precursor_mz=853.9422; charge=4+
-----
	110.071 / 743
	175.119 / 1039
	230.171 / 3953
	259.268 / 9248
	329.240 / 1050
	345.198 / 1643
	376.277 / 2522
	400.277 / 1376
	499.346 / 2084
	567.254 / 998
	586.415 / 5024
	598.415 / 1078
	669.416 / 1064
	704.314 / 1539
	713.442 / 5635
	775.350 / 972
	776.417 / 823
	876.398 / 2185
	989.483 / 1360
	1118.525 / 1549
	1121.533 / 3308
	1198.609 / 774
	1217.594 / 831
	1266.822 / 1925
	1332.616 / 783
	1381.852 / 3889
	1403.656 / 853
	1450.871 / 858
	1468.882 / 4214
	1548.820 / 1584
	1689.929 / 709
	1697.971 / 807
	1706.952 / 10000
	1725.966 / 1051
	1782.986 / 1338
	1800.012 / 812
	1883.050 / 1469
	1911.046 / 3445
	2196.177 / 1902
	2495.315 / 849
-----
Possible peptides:
1. [+229.1629]-VAVVDPVK[+229.1629]DSPC[+57.0215]GQVADVEITAHYNDR	0.99
Modifications: a TMT 6/10/11-plex tag on the N-terminus, a TMT 6/10/11-plex tag on K8 and carbamidomethylation on C12
Formula: C142[13C]8H240N38[15N]2O48S
Share of listed intensity explained: 57%
Backbone bonds with an ion: 21 of 26
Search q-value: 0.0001
From protein: N5-carboxyaminoimidazole ribonucleotide synthase (purK, P12045)
Position in protein: 35-61
Organism: Bacillus subtilis
Precursor neutral mass: 3411.740 Da
Residues the ladder does not order: P6-K8, P11-C12, Y24-D26
Annotation:
713.442 → b5+
1468.882 → b10+
230.171 → whole tag
1381.852 → b9+
1911.046 → b14+
876.398 → y7+
499.346 → b3+
1266.822 → b8+
2196.177 → b17+
1118.525 → y9+
704.314 → y5+
1883.050 → a14+
400.277 → b2+
989.483 → y8+
1782.986 → b13+
598.415 → b4+
669.416 → internal-DPVK[+229.1629]
1725.966 → b12+
329.240 → b1+
175.119 → y1+
567.254 → y4+
775.350 → y6+
1450.871 → b10-H2O+
1403.656 → y12+
1217.594 → y10+
1697.971 → a12+
1332.616 → y11+
110.071 → imm. H

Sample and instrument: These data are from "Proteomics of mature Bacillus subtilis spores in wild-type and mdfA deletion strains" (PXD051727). The sample analysed here came from Bacillus subtilis PY79. Enzyme: trypsin. Measurements were performed with Orbitrap Fusion as the instrument.